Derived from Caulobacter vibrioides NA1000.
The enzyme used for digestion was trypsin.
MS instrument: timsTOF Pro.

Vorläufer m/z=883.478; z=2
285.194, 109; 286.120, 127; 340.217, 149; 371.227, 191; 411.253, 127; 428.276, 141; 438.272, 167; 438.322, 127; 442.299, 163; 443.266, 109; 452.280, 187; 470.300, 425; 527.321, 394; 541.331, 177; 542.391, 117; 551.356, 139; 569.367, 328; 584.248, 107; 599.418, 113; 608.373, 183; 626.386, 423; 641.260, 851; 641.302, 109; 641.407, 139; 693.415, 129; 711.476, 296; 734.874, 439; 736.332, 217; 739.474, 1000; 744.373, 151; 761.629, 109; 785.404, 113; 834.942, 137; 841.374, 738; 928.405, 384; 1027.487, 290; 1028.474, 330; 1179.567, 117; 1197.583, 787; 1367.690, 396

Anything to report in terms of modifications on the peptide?
Modifications to report: none.

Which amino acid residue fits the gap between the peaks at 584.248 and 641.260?
The peaks are 57.012 apart, matching glycine (G) with residue mass 57.021.

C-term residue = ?
Glutamate, E.

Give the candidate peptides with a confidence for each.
{"VVVTGLGIVSSIGNNAHE": "firm, 99%"}

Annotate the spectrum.
* 584.248 = y5
* 641.260 = y6
* 841.374 = y8
* 928.405 = y9
* 1027.487 = y10
* 1197.583 = y12
* 1367.690 = y14
* 734.874 = y15 2+
* 569.367 = b6
* 626.386 = b7
* 739.474 = b8
* 736.332 = y7-H2O
* 1179.567 = y12-H2O
* 438.272 = b5-H2O
* 551.356 = b6-H2O
* 608.373 = b7-H2O
* 711.476 = a8
* 371.227 = int(VTGL)

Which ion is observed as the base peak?
The ion at m/z 739.474 is b8, corresponding to the first 8 residues (VVVTGLGI), charge 1+.

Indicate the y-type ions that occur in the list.
y5, y6, y8, y9, y10, y12, y14 and y15.

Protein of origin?
3-oxoacyl-[acyl-carrier-protein] synthase 1 (CCNA_03835, A0A0H3CCM3), residues 4 to 21.

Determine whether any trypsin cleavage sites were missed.
The peptide contains none.